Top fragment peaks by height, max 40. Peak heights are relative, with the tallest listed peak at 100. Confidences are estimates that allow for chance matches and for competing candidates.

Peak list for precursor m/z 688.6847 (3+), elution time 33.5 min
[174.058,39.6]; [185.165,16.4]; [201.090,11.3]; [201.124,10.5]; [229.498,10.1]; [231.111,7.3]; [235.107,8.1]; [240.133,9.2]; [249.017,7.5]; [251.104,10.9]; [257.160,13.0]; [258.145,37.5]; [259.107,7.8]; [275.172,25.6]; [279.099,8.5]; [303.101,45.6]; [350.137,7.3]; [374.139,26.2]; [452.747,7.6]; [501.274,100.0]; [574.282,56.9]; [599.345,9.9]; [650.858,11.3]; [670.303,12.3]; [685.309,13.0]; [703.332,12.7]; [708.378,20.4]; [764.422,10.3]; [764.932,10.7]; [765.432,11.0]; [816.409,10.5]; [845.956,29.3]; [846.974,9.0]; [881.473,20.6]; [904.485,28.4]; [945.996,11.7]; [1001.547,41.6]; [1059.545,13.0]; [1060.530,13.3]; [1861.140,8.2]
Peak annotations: {"y2": 275.17, "y5": 574.28, "y6": 703.33, "y7": 816.41, "y9": 1059.55, "y11²⁺": 650.86, "y13²⁺": 764.42, "y14²⁺": 845.96, "y15²⁺": 881.47, "y16²⁺": 946.00, "b1": 174.06, "b2": 303.10, "b3": 374.14, "y2-H2O": 257.16, "y2-NH3": 258.15, "y6-H2O": 685.31, "internal-AY": 235.11}
Assignment: (+42.01)-MEAYLNKIDKIEPSDQK (confident)
Modified residues: acetylation on the N-terminus | Elemental formula: C90H146N22O31S | Precursor mass error: +3.8 ppm | Bond coverage: 10 of 16 | Measured neutral mass: 2063.032 Da

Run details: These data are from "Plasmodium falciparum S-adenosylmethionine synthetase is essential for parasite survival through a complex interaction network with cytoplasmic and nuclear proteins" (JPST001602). The sample: organism: Plasmodium falciparum; strain: NF54; extract: streptavidin pull-down of biotinylated proteins; method: nanoLC-MS/MS Orbitrap Exploris 480 DDA positive mode. Proteins were subjected to digestion with trypsin. Peptides were fragmented with HCD.